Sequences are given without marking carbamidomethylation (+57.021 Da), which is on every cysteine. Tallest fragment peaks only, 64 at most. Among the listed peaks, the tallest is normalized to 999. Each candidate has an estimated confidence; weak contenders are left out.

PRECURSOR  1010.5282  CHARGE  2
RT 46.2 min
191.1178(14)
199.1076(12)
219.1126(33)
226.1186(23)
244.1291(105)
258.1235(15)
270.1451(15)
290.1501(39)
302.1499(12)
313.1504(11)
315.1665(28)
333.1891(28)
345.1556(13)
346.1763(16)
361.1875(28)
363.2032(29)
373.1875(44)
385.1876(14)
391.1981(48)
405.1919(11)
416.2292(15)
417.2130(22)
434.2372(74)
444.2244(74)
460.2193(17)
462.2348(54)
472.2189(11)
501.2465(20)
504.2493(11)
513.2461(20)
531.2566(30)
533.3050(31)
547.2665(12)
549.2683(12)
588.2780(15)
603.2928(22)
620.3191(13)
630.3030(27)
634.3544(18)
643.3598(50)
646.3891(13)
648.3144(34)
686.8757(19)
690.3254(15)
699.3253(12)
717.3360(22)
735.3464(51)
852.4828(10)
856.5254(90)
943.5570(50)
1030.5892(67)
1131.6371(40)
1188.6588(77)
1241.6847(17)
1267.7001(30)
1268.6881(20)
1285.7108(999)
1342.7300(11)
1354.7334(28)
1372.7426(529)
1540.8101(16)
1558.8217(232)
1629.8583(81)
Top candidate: TAAFAWSPGTSSPLLVTGTR
ID confidence: firm, 99%
PTMs: none | Formula: C91H142N24O28 | Theoretical neutral mass: 2019.0425 Da | Matched intensity: 90% | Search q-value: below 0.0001 | Protein's organism: Chaetomium thermophilum | Precursor neutral mass: 2019.042 Da | Order not fixed by the main ion series: T1-A3, P13-L14, G18-R20
Ions assigned: y3 +GTR (333.1891), y4 +T (434.2372), y5 +V (533.3050), y6 +L (646.3891), y8 +PL (856.5254), y9 +S (943.5570), y10 +S (1030.5892), y11 +T (1131.6371), y12 +G (1188.6588), y13 +P (1285.7108), y13^2+ (643.3598), y14 +S (1372.7426), y14^2+ (686.8757), y15 +W (1558.8217), y16 +A (1629.8583), b3 +TAA (244.1291), b4 +F (391.1981), b5 +A (462.2348), b6 +W (648.3144), b7 +S (735.3464), y4-18 (416.2292), y4-17 (417.2130), y13-18 (1267.7001), y13-17 (1268.6881), y13-18^2+ (634.3544), y14-18 (1354.7334), y15-18 (1540.8101), b3-18 (226.1186), b4-18 (373.1875), b5-18 (444.2244), b6-18 (630.3030), b7-18 (717.3360), a4 (363.2032), a6 (620.3191), internal AF-28 (191.1178), internal AF (219.1126), internal AW (258.1235), internal AAF (290.1501), internal AWS (345.1556), internal AAFA (361.1875), internal FAW (405.1919)

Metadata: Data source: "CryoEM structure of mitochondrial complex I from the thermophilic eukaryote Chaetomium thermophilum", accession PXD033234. Species: Thermochaetoides thermophila. Recorded for this sample: material: purified mitochondrial complex I. Peptides were produced with trypsin as the protease. The peptide ions were fragmented by HCD; the mass spectrometer was Orbitrap Fusion Lumos.